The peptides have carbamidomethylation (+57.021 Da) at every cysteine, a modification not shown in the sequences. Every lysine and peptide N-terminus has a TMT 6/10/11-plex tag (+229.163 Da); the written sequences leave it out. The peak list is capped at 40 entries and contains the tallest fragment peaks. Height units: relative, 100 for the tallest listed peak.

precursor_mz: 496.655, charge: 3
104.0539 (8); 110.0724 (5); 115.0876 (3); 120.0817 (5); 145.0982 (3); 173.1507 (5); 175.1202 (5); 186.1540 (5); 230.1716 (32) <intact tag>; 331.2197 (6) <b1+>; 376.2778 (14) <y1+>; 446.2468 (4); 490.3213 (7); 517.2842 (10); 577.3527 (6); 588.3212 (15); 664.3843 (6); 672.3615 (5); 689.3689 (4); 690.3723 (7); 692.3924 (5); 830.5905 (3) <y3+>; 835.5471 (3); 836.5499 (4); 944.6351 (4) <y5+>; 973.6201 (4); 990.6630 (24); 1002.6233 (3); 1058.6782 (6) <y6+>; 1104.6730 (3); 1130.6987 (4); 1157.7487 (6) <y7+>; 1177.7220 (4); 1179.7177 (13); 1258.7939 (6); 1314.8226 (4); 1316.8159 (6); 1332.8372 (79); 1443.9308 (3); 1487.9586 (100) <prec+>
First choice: TVNGGPKK - probable, 90%
Molecular formula: C58[13C]12H121N14[15N]3O17 | Calculated monoisotopic mass: 1486.9440 Da | Backbone bonds with an ion: 5 of 7 | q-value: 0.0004 | Protein: DNA-directed RNA polymerase subunit beta (rpoB, Q0K606) | Order not fixed by the main ion series: P6-K7

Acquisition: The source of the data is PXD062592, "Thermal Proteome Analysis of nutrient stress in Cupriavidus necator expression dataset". Source species: Cupriavidus necator H16. Experimental condition: strain: H16; material: cells. Cleavage enzyme: trypsin. Mass spectrometer: Q Exactive. Processing: isotope clusters collapsed and converted to charge 1; other peaks left as measured.